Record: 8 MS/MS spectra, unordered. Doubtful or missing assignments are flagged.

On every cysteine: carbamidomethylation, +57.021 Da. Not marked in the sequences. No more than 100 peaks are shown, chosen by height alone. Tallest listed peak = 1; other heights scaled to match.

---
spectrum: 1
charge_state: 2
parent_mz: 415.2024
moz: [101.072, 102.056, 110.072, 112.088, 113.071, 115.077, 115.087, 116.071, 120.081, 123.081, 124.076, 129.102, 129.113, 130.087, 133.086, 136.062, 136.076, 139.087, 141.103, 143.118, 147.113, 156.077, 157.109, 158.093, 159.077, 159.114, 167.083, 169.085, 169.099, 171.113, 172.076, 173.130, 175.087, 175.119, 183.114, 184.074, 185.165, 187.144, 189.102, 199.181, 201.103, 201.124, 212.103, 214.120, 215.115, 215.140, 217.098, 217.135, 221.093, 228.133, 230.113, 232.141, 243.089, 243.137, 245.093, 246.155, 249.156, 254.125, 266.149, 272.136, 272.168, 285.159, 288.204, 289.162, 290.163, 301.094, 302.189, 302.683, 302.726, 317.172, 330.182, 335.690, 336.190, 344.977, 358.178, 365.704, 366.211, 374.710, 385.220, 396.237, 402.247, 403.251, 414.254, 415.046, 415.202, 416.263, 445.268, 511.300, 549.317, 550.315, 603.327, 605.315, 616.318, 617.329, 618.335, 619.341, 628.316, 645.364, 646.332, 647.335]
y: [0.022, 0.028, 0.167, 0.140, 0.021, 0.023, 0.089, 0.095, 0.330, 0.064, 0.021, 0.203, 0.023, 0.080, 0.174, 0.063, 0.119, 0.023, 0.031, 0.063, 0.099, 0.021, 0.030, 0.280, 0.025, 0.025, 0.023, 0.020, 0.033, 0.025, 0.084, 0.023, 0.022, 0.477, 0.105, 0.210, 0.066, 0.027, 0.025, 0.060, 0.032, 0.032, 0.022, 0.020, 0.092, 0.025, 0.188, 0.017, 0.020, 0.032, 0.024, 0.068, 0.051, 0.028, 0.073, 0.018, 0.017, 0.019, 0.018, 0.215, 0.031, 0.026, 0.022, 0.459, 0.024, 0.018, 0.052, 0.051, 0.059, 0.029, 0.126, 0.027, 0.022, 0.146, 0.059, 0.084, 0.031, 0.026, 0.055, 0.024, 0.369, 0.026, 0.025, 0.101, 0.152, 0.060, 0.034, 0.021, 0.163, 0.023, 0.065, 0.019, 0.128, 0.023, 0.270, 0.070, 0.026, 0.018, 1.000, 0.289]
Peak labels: y1+ 175.119 | y2+ 232.141 | y3+ 289.162 | y4+ 402.247 | y5+ 549.317 | y1-H2O+ 157.109 | y1-NH3+ 158.093 | y2-NH3+ 215.115 | y3-NH3+ 272.136 | y4-NH3+ 385.220 | y6-H3PO4+ 618.335 | b2-H3PO4+ 183.114 | b3-H3PO4+ 330.182 | precursor-H3PO4++ 366.211 | precursor++ 415.202 | internal LGG 228.133 | R-NH3 immonium 112.088 | F immonium 120.081 | R immonium 129.113 | y3+ isotope 290.163 | y4+ isotope 403.251 | y5+ isotope 550.315 | y6-H3PO4+ isotope 619.341
Rank 1: LS[Phospho]FLGGR (confidence 0.99)
PTMs: phosphorylation on S2 | Backbone bonds with an ion: 5 of 6 | Protein match: Dock180 protein (NCU09492, V5IQD4) | Location: 1943-1949 | Residues the ladder does not order: L1-S2

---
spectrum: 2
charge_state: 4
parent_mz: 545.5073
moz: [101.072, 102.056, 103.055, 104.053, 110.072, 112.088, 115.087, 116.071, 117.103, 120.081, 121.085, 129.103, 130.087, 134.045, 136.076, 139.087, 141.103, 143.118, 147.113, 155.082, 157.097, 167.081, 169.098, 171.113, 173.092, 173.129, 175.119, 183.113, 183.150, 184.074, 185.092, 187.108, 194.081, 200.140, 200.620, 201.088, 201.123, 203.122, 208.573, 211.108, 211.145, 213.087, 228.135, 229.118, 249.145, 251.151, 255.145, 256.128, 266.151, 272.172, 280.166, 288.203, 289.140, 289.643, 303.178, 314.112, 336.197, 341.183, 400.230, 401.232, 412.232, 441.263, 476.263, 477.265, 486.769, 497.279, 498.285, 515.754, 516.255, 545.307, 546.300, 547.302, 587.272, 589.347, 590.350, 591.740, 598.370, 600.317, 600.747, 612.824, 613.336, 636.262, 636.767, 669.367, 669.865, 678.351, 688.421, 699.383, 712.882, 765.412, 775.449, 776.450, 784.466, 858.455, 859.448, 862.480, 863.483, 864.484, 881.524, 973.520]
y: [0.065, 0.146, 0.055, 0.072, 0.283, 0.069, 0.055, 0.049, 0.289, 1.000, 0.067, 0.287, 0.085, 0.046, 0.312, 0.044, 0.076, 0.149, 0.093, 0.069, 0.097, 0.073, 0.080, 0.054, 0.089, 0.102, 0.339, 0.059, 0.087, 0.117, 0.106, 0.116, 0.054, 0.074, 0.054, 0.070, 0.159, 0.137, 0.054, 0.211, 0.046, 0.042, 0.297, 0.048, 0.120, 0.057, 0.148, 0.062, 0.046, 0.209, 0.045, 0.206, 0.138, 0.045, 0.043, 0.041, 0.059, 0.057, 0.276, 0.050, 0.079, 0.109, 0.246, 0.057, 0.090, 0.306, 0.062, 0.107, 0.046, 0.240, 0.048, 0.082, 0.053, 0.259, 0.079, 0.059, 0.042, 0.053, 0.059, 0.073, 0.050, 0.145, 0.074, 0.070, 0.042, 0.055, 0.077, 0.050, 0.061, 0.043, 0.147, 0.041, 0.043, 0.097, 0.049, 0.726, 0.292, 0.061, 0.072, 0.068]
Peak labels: y1+ 175.119 | y3+ 303.178 | y4+ 400.230 | y4++ 200.620 | y5+ 497.279 | y5++ 249.145 | b10++ 600.747 | b11++ 636.262 | b10-H2O++ 591.740 | b11-H3PO4++ 587.272 | internal PPA 266.151 | H immonium 110.072 | R-NH3 immonium 112.088 | F immonium 120.081 | Y immonium 136.076 | F immonium isotope 121.085 | y4+ isotope 401.232 | y5+ isotope 498.285 | b11++ isotope 636.767
Rank 1: YRS[Phospho]PTFSHSGAPLSNPPAGR (confidence 0.65); else YRSPTFS[Phospho]HSGAPLSNPPAGR (confidence 0.10); else YRSPTFSHS[Phospho]GAPLSNPPAGR (confidence 0.10); else anything else (confidence 0.15)
Protein match: Uncharacterized protein (NCU01818, Q7RWC3) | Location: 316-335

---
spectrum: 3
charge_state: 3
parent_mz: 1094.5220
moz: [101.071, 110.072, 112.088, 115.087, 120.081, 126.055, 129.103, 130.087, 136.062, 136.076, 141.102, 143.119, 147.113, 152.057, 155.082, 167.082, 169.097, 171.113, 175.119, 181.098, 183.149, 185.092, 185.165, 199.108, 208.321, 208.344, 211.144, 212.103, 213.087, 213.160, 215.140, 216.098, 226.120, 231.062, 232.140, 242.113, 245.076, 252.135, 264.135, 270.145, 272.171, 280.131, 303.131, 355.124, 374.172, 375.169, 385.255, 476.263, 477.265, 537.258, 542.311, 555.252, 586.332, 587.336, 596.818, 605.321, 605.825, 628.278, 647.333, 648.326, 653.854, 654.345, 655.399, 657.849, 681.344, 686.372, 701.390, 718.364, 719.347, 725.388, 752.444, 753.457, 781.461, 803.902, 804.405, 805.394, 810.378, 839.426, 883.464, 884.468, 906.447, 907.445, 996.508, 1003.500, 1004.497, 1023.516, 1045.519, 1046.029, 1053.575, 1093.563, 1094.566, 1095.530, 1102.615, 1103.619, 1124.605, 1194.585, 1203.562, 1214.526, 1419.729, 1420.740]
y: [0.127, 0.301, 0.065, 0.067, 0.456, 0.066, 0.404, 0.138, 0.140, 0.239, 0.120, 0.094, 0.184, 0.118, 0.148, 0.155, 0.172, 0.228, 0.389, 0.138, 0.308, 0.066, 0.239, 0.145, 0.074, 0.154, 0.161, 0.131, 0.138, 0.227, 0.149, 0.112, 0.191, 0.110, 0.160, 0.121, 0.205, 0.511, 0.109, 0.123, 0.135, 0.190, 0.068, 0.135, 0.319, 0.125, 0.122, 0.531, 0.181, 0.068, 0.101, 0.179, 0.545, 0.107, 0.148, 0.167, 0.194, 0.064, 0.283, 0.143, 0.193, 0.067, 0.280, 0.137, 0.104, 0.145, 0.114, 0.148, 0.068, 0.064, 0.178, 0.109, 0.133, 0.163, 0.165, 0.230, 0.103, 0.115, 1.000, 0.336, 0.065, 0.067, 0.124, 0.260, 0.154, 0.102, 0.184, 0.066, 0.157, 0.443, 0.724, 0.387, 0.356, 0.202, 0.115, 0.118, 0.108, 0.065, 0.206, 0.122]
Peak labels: y1+ 175.119 | y5+ 586.332 | y8+ 883.464 | y10+ 1053.575 | y11+ 1124.605 | b2+ 213.160 | b7+ 781.461 | b10+ 1102.615 | b12++ 657.849 | b14++ 803.902 | b15++ 839.426 | y14-H3PO4+ 1419.729 | a2+ 185.165 | Q immonium 101.071 | H immonium 110.072 | R-NH3 immonium 112.088 | Y immonium 136.076 | y5+ isotope 587.336 | b14++ isotope 804.405 | y8+ isotope 884.468 | b10+ isotope 1103.619 | y14-H3PO4+ isotope 1420.740
Rank 1: VIVANQRPSHPDYEASPS[Phospho]EAGLPAEPVNTR (confidence 0.60); else VIVANQRPSHPDYEAS[Phospho]PSEAGLPAEPVNTR (confidence 0.25)
Protein match: Methylenetetrahydrofolate reductase 2 (NCU09545, Q7S2B6) | Location: 364-393

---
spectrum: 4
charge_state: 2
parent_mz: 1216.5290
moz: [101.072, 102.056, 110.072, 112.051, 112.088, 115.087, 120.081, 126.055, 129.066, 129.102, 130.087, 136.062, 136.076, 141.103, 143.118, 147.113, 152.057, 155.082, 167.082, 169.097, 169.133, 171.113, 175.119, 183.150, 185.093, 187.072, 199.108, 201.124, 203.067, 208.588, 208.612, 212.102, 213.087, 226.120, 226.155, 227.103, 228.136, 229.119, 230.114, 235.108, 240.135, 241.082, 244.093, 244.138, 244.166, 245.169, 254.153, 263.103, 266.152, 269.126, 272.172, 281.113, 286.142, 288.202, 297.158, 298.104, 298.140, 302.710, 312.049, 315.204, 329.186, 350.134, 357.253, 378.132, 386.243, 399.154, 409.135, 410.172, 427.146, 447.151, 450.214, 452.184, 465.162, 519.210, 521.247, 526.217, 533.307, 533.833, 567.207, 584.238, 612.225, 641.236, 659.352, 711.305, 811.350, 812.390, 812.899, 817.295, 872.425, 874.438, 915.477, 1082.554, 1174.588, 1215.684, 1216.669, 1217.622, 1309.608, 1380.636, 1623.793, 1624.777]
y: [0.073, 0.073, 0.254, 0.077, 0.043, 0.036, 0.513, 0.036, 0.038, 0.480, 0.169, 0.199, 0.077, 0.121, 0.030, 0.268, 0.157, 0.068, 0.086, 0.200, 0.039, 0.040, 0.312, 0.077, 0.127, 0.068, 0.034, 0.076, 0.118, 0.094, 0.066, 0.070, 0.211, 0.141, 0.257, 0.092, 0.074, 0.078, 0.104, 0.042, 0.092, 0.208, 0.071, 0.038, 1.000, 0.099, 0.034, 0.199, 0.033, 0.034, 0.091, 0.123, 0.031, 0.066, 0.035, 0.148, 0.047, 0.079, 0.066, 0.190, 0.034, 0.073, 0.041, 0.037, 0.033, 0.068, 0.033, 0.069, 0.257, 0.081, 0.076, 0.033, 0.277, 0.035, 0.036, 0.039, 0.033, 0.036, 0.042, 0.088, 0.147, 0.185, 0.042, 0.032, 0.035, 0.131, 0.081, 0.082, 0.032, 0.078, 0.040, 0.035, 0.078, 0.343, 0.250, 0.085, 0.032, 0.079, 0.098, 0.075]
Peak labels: y1+ 147.113 | y2+ 244.166 | y3+ 315.204 | y4+ 386.243 | y5+ 533.307 | b2+ 203.067 | b3+ 350.134 | b4+ 465.162 | b5+ 612.225 | b6+ 711.305 | y1-H2O+ 129.102 | y1-NH3+ 130.087 | y2-H2O+ 226.155 | y7-H3PO4+ 659.352 | y9-H3PO4+ 874.438 | y12-H3PO4+ 1174.588 | y16-H3PO4+ 1623.793 | y16-H3PO4++ 812.390 | b4-H2O+ 447.151 | a5+ 584.238 | internal AAP 240.135 | internal DFD 378.132 | internal FDF 410.172 | internal PSHQA 521.247 | Q immonium 101.072 | H immonium 110.072 | F immonium 120.081 | y2+ isotope 245.169 | y16-H3PO4++ isotope 812.899
Rank 1: SDFDFVPSHQATQSQGS[Phospho]FAAPK (confidence 0.75); else SDFDFVPSHQATQS[Phospho]QGSFAAPK (confidence 0.20)
Protein match: EF hand domain-containing protein (NCU09469, Q7SC12) | Location: 1147-1168

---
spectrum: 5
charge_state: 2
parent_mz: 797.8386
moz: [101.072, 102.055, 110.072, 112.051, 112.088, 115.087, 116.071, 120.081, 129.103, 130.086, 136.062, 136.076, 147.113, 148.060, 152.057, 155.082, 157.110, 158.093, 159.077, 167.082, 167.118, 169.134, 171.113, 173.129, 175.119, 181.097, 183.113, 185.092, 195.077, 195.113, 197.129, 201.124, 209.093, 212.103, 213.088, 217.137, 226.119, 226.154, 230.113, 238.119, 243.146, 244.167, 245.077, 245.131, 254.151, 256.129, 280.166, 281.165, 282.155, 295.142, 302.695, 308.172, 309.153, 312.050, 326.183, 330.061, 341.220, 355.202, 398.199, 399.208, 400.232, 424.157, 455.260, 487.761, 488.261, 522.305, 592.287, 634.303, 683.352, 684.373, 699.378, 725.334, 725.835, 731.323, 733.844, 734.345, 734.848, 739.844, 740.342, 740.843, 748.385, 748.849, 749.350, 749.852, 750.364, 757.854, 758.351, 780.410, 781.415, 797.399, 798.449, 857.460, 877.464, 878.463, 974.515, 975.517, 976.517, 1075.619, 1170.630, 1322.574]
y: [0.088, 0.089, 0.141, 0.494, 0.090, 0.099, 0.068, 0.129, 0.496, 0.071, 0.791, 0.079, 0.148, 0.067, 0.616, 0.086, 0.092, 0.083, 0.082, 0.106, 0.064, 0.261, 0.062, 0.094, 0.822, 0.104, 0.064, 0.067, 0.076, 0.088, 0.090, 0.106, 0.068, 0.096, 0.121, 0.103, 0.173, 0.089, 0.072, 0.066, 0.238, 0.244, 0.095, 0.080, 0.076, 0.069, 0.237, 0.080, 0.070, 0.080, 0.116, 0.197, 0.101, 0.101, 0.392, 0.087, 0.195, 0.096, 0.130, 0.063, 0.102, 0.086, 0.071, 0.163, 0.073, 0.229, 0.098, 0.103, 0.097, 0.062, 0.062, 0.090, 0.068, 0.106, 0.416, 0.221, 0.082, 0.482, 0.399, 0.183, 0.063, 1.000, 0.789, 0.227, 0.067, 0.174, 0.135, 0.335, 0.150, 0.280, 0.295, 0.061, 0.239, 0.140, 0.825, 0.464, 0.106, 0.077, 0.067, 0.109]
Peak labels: y1+ 175.119 | y1-H2O+ 157.110 | y1-NH3+ 158.093 | b14-H3PO4+ 1322.574 | precursor-H3PO4++ 748.849 | R-NH3 immonium 112.088 | F immonium 120.081 | Y immonium 136.076 | precursor-H3PO4++ isotope 749.350 | precursor-H3PO4++ 2nd isotope 749.852
Rank 1: RGPS[Phospho]TYGGGSSFADR (confidence 0.20); else RGPST[Phospho]YGGGSSFADR (confidence 0.15); else RGPSTYGGGS[Phospho]SFADR (confidence 0.10); else RGPSTYGGGSS[Phospho]FADR (confidence 0.10); else anything else (confidence 0.45)

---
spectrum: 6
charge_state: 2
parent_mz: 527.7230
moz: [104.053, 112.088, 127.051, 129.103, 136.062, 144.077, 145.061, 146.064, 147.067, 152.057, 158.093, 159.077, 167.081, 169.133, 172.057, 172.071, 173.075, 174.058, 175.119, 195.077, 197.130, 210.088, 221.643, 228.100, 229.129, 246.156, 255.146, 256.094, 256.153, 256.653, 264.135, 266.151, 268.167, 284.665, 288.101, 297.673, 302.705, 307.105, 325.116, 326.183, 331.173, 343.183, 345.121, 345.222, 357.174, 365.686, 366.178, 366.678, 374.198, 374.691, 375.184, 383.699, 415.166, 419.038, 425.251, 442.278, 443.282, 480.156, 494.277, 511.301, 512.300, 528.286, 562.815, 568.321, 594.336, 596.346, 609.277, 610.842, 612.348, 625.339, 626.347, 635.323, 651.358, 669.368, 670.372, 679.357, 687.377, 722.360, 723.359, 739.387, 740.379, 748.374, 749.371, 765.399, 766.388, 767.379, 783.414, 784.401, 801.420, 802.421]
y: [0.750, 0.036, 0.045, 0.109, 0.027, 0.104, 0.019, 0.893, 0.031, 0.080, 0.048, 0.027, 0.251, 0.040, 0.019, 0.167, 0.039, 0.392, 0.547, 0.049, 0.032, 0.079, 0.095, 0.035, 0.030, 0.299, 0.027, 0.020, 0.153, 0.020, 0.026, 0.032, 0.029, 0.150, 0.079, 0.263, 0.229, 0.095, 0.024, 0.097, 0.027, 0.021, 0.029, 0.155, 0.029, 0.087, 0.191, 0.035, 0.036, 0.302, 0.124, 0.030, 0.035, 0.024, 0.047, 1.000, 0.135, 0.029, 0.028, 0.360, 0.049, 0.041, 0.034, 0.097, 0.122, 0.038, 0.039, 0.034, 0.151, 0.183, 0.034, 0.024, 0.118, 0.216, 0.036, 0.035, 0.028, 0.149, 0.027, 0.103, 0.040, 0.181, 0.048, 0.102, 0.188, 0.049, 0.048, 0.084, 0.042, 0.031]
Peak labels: y1+ 175.119 | y2+ 246.156 | y3+ 345.222 | y4+ 442.278 | y4++ 221.643 | y5+ 609.277 | b1+ 174.058 | b2+ 288.101 | b3+ 345.121 | y1-NH3+ 158.093 | y2-NH3+ 229.129 | y4-NH3+ 425.251 | y5-H3PO4+ 511.301 | y5-H3PO4++ 256.153 | y6-H3PO4+ 612.348 | y7-H3PO4+ 669.368 | y8-H3PO4+ 783.414 | a1+ 146.064 | internal NG-CO 144.077 | internal GT 159.077 | internal PV-CO 169.133 | internal NG 172.071 | internal PV 197.130 | internal PVA 268.167 | M immonium 104.053 | R-NH3 immonium 112.088 | a1+ isotope 147.067 | internal NG isotope 173.075 | y5-H3PO4++ isotope 256.653 | y4+ isotope 443.282 | y5-H3PO4+ isotope 512.300 | y7-H3PO4+ isotope 670.372
Rank 1: [Acetyl]-MNGTS[Phospho]PVAR (confidence 0.99)
PTMs: acetylation on the N-terminus and phosphorylation on S5 | Backbone bonds with an ion: 8 of 8 | Protein match: Pro-apoptotic serine protease nma111 (nma111, Q7S9D2) | Location: 1-9 | Residues the ladder does not order: none

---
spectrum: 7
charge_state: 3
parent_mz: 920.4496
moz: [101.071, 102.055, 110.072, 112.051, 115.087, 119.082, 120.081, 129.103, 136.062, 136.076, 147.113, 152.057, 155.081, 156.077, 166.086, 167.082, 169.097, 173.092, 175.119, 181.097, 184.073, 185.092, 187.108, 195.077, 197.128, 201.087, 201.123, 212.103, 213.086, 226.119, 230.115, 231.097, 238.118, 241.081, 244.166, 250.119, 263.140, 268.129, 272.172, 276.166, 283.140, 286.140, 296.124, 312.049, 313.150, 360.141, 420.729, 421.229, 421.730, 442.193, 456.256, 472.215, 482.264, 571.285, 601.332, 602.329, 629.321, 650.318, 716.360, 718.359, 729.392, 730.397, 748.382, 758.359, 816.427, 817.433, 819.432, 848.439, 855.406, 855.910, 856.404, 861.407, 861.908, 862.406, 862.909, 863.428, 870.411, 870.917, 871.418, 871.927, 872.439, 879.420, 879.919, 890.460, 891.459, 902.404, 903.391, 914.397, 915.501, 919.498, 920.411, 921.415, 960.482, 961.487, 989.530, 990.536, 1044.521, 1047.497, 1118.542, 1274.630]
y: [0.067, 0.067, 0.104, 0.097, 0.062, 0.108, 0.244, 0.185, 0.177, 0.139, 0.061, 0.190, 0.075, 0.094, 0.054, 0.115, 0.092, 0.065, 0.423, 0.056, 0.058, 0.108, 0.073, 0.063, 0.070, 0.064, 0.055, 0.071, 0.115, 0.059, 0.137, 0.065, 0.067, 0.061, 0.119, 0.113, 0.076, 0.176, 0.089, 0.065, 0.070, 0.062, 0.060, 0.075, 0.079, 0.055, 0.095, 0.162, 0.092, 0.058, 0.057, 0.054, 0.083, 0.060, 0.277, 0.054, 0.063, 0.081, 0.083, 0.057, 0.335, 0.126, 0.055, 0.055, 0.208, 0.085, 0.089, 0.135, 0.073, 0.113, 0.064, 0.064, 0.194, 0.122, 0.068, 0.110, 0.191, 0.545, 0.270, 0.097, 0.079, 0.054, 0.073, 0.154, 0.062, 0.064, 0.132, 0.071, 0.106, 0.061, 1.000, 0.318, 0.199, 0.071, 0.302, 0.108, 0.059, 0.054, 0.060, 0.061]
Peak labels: y1+ 175.119 | y2+ 276.166 | y8+ 914.397 | b8+ 748.382 | b9+ 819.432 | b10+ 890.460 | b11+ 989.530 | y7-H3PO4+ 729.392 | y8-H3PO4+ 816.427 | y9-H3PO4+ 915.501 | y10-H3PO4+ 1044.521 | y12-H3PO4+ 1274.630 | b14-NH3++ 629.321 | internal PST-H2O 268.129 | internal PST 286.140 | internal TEE 360.141 | E immonium 102.055 | y7-H3PO4+ isotope 730.397 | y8-H3PO4+ isotope 817.433 | b10+ isotope 891.459 | b11+ isotope 990.536
Rank 1: KTTSSTAAAAVPSTITEEVSPS[Phospho]TSVTR (confidence 0.75); else KTTSSTAAAAVPSTITEEVS[Phospho]PSTSVTR (confidence 0.10); else anything else (confidence 0.15)
Protein match: GTP cyclohydrolase 1 (gch-1, P51599) | Location: 70-96

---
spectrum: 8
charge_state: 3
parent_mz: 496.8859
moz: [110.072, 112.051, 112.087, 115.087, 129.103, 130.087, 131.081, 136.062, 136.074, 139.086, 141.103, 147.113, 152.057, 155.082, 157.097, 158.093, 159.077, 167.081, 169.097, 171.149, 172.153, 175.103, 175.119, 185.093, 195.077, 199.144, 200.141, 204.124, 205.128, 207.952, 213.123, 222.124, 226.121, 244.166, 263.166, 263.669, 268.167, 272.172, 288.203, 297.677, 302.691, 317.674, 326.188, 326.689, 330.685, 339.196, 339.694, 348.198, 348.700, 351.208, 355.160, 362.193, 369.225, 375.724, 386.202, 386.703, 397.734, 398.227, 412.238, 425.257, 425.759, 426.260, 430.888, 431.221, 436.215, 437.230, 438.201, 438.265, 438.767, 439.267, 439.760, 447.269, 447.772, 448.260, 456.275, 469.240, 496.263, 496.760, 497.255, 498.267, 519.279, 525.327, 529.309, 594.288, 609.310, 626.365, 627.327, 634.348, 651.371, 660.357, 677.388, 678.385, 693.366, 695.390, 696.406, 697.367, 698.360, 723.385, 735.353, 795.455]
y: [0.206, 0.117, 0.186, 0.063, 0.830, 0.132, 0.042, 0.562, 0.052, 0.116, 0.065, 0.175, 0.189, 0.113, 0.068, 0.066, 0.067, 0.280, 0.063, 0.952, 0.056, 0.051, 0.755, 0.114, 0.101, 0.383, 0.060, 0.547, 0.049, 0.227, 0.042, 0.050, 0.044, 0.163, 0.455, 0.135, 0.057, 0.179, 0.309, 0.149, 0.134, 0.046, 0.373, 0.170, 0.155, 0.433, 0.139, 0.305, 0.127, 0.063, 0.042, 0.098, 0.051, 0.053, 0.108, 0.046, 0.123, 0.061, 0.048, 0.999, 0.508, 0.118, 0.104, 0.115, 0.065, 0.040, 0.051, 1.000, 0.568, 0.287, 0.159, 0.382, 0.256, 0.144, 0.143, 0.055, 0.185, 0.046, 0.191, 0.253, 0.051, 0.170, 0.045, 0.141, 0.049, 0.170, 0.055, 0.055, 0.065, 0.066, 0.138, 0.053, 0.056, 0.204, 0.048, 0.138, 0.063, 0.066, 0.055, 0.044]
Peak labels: y1+ 147.113 | y4+ 519.279 | y6+ 735.353 | y1-H2O+ 129.103 | y1-NH3+ 130.087 | b2-H3PO4+ 167.081 | b4-H3PO4+ 355.160
Rank 1: S[Phospho]PSTSTITDKEDK (confidence 0.70); else SPS[Phospho]TSTITDKEDK (confidence 0.10); else anything else (confidence 0.20)
Protein match: non-specific serine/threonine protein kinase (stk-50, Q7RVX6) | Location: 24-36

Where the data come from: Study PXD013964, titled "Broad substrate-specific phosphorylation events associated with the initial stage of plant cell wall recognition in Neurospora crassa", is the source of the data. The sample derives from Neurospora crassa. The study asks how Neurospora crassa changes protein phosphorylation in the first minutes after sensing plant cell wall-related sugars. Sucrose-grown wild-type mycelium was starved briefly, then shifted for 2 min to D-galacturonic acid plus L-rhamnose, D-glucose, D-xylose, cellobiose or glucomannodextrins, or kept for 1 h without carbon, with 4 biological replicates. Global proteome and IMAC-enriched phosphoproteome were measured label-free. The proteins had been digested by trypsin. Measurements were performed with Q Exactive as the instrument.